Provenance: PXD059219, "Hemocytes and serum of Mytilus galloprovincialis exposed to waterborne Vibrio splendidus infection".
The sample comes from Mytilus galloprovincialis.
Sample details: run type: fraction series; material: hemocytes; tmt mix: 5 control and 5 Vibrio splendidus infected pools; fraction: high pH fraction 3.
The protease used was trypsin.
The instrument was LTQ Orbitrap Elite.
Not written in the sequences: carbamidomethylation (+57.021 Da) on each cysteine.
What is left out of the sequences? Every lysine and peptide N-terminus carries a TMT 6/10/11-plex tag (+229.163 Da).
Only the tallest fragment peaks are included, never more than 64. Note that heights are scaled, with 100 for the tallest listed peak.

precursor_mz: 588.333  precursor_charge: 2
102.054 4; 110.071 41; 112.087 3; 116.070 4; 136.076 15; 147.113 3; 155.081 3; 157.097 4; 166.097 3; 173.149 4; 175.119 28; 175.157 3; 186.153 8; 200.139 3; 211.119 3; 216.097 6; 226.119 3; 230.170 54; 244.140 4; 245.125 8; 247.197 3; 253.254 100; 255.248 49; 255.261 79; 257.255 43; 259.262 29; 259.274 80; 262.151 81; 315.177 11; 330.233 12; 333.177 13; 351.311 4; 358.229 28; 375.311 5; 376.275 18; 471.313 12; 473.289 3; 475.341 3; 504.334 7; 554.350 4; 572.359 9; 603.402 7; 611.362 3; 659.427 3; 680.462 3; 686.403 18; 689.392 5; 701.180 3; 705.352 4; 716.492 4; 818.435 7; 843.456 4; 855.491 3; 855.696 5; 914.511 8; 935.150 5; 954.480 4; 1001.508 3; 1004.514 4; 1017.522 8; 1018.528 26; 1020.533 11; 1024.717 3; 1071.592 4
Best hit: QITNLDSR, 0.98
Modifications: only the fixed ones; Formula: C46[13C]4H87N14[15N]O17; Calculated monoisotopic mass: 1174.6509 Da; Matched intensity: 30%; Cleavages seen: 6 of 7; Source protein: Alpha-mannosidase (MGAL_10B028265, A0A8B6FCA2); Species: Mytilus galloprovincialis; Precursor neutral mass: 1174.651 Da
Assignments:
112.09  imm. R-NH3
175.12  y1
230.17  whole tag
244.14  y2-H2O
245.13  y2-NH3
262.15  y2
330.23  a1
358.23  b1
471.31  b2
554.35  b3-H2O
572.36  b3
686.40  b4
705.35  y6
818.44  y7
914.51  b6